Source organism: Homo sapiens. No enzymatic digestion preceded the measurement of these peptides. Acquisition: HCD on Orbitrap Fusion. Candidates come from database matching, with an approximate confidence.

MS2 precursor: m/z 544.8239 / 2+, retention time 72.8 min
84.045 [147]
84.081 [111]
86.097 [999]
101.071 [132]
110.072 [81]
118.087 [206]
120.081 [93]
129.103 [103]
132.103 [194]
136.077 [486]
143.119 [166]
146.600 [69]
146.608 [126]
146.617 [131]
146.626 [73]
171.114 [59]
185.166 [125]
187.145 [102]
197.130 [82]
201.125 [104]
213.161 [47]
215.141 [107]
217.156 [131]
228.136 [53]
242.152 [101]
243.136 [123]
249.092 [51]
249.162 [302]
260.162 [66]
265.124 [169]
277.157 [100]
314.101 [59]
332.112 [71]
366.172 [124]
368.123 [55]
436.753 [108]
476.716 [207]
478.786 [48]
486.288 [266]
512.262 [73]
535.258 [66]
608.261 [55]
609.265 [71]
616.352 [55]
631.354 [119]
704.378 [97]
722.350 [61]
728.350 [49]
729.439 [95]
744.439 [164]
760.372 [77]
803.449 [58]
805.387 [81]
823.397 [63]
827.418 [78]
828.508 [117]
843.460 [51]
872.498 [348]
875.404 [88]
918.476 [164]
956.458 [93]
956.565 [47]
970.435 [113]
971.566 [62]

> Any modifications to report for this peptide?
Yes, the peptide carries oxidation on M3.

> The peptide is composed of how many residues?
Residue count: 9.

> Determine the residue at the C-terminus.
Valine (V)

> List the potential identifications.
#1 KIM(+15.99)ELLQVV (very high)

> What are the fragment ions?
86.097 imm(L/I), 872.498 b7, 486.288 b8(2+), 118.087 y1, 744.439 b6, 84.045 imm(E-18), 101.071 imm(Q), 217.156 y2, 631.354 b5, 84.081 imm(K-17), 436.753 b7(2+), 971.566 b8

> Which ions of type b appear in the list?
b5, b6, b7 and b8.

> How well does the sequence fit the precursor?
m/z (calc) = 544.8228; error = +2.0 ppm.

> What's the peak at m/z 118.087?
m/z 118.087 is labelled y1, which refers to the last residue (V), charge 1+.

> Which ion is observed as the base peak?
The signal at m/z 86.097 is annotated imm(L/I): the immonium ion of leucine or isoleucine.